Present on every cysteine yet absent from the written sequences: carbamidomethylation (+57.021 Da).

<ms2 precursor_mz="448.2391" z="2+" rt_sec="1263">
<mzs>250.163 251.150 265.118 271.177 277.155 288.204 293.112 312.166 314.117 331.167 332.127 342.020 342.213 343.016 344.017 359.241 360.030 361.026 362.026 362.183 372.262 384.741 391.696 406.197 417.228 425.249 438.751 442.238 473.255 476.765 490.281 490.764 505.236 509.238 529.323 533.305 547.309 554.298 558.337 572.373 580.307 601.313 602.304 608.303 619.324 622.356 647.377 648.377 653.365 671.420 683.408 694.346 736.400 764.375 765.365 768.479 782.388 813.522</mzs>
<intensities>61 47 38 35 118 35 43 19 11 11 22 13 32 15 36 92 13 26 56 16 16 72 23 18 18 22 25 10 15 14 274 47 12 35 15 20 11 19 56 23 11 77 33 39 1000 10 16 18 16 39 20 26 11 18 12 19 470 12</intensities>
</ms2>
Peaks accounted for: int. YE-CO (265.118); y2-NH3 (271.177); b2 (277.155); y2 (288.204); int. YE (293.112); int. EMA-H2O (314.117); int. EMA (332.127); y3-NH3 (342.213); y3 (359.241); y6 2+ (391.696); b3 (406.197); y4-NH3 (473.255); y4 (490.281); y5-H2O (601.313); y5 (619.324); y6-H2O (764.375); y6-NH3 (765.365); y6 (782.388)
Suggested sequence: LYEMALR
Est. probability: 0.99
Not ruled out: none close
Molecular formula: C40H66N10O11S | Calculated mass: 894.4633 Da | Protein: FKBP-type peptidyl-prolyl isomerase, trigger factor family (MXAN_1178, Q1DD35) | Position in protein: 386-392 | Protein's organism: Myxococcus xanthus | Observed mass: 894.464 Da | Order not fixed by the main ion series: L6-R7
Probably mixed in: HLEEVKPFLQSIKPK (4+, m/z 449.01): b2 (251.150); y3 (372.262); b4 (509.238); y5 (572.373); b5 (608.303); b6 (736.400); y7 (813.522)

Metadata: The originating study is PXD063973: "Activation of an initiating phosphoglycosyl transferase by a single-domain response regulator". Species: Myxococcus xanthus DK 1622. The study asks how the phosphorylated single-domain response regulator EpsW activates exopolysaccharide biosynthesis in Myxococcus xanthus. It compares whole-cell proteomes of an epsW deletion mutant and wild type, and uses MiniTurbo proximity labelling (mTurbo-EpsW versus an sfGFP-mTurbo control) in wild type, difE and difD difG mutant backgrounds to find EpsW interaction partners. Sample details: strain: DK1622 background; material: cells. Proteolysis was carried out with trypsin. Spectra from Orbitrap Exploris 480, fragmentation method HCD.